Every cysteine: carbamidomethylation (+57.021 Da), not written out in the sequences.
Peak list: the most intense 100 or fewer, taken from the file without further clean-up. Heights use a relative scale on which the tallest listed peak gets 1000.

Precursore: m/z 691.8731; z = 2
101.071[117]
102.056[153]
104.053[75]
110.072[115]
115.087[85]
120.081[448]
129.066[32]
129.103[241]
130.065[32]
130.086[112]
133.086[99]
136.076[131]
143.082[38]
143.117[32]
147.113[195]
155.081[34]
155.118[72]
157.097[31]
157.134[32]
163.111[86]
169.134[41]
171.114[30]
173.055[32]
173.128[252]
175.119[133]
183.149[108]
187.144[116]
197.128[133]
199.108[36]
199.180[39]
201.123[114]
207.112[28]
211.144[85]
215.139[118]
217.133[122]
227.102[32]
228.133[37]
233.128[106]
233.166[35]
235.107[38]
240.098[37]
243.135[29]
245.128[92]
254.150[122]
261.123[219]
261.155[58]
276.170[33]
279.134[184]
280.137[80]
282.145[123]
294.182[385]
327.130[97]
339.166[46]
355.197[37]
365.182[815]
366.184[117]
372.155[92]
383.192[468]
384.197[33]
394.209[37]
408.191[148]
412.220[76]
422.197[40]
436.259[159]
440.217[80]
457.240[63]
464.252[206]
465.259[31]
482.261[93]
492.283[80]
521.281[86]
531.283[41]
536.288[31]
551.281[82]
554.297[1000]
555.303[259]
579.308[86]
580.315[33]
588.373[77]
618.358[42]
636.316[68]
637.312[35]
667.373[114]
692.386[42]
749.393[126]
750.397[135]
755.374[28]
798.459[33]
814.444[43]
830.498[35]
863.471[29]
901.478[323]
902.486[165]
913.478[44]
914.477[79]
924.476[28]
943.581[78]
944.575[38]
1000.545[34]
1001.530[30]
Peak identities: 147.113 y1, 294.182 y2, 457.240 y3, 554.297 y4, 667.373 y5, 814.444 y6, 901.478 y7, 1000.545 y8, 282.145 b3, 383.192 b4, 482.261 b5, 129.103 y1-18, 130.086 y1-17, 276.170 y2-18, 440.217 y3-17, 536.288 y4-18, 365.182 b4-18, 464.252 b5-18, 551.281 b6-18, 254.150 a3, 355.197 a4, 143.117 int GL-28, 171.114 int GL, 173.128 int TV-28, 183.149 int IP-28, 187.144 int LT-28, 197.128 int LT-18, 201.123 int TV, 207.112 int SF-28, 211.144 int IP, 215.139 int LT, 233.128 int PY-28, 235.107 int SF, 261.123 int PY, 408.191 int PYF, 101.071 immonium Q, 120.081 immonium F, 136.076 immonium Y, 366.184 b4-18 M+1, 384.197 b4 M+1, 465.259 b5-18 M+1, 555.303 y4 M+1, 902.486 y7 M+1
Peptide call: [-17.0265]-QGLTVSFIPYFK, 99%
Molecular formula: C69H99N13O17; Monoisotopic mass: 1381.7282 Da; Cleavages seen: 9 of 11; From protein: CUB domain-containing protein 1 (CDCP1, Q9H5V8); Species: Homo sapiens; Residues the ladder does not order: Q1-L3

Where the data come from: Taxon: Homo sapiens. Experimental condition: material: cell line; strain: OVCAR3. Protease: trypsin. Peptides were fragmented with HCD.